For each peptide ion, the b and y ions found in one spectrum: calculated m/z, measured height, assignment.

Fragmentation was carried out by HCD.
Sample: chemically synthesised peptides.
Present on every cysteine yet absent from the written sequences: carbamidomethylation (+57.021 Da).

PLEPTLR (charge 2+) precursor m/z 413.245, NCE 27
175.1190 80 y1
211.1441 430 b2
243.6554 20 y4++
340.1867 200 b3
389.2507 20 y3
486.3035 999 y4
615.3461 859 y5
728.4301 569 y6

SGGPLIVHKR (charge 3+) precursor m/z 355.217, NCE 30
145.0608 370 b2
175.1190 260 y1
202.0822 70 b3
220.6400 110 y3++
270.1743 100 y4++
299.1350 30 b4
303.2139 160 y2
326.7163 120 y5++
383.2583 250 y6++
412.2191 40 b5
431.7847 370 y7++
440.2728 410 y3
460.2954 190 y8++
488.8062 150 y9++
525.3031 30 b6
539.3412 999 y4
652.4253 759 y5
765.5094 360 y6

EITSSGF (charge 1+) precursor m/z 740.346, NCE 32
166.0863 450 y1
223.1077 999 y2
243.1339 60 b2
310.1397 460 y3
344.1816 699 b3
397.1718 390 y4
431.2137 240 b4
518.2457 30 b5
575.2672 40 b6

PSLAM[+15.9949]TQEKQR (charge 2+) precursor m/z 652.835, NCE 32
175.1190 500 y1
185.0921 749 b2
298.1761 749 b3
303.1775 250 y2
369.2133 500 b4
431.2725 350 y3
468.7320 150 y7++
504.2506 450 y8++
516.2487 200 b5
560.3151 300 y4
560.7926 849 y9++
604.3086 899 y10++
688.3737 400 y5
789.4213 999 y6
874.3975 200 b8
936.4567 649 y7
1007.4938 949 y8
1120.5779 300 y9
1207.6100 400 y10

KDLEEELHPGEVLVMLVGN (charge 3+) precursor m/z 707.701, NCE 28
133.0608 100 y1
190.0822 70 y2
289.1506 90 y3
402.2347 20 y4
533.2752 20 y5
639.3041 30 b11++
688.8383 130 b12++
745.3803 400 b13++
794.9145 999 b14++
857.4251 20 b7
860.4348 949 b15++
916.9767 500 b16++
939.4875 20 y17++
966.5110 40 b17++
994.4840 40 b8
995.0217 20 b18++

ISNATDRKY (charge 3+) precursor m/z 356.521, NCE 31
182.0812 200 y1
201.1234 80 b2
233.6423 70 y3++
310.1761 70 y2
341.6796 110 y5++
377.1981 310 y6++
434.2196 220 y7++
466.2773 400 y3
477.7356 410 y8++
581.3042 460 y4
682.3519 989 y5
753.3890 999 y6
867.4319 40 y7

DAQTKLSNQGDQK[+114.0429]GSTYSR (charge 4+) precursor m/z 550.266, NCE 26
175.1190 30 y1
187.0713 500 b2
262.1510 100 y2
263.6346 30 y4++
315.1299 90 b3
416.1776 40 b4
425.2143 240 y3
429.7194 50 b8++
456.7303 130 y7++
485.5588 30 y12+++
493.7487 50 b9++
520.7596 130 y8++
522.2595 40 b10++
526.2620 250 y4
544.2725 60 b5
578.2731 140 y9++
579.7729 40 b11++
594.9625 80 y15+++
606.7838 629 y10++
613.2940 250 y5
628.6450 869 y16+++
657.3566 70 b6
670.3155 699 y6
670.8131 90 y11++
671.3312 999 y17+++
695.0103 50 y18+++
727.8346 90 y12++
744.3887 90 b7
771.3506 90 y13++
827.8926 120 y14++
858.4316 50 b8
912.4534 80 y7

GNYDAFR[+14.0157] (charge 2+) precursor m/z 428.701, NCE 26
172.0717 410 b2
189.1346 170 y1
335.1350 30 b3
336.2030 260 y2
343.1689 90 y5++
407.2401 999 y3
522.2671 819 y4
685.3304 619 y5

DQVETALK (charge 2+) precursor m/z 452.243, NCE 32
147.1128 360 y1
244.0928 989 b2
260.1969 330 y2
331.2340 260 y3
343.1612 50 b3
432.2816 460 y4
561.3243 699 y5
660.3926 999 y6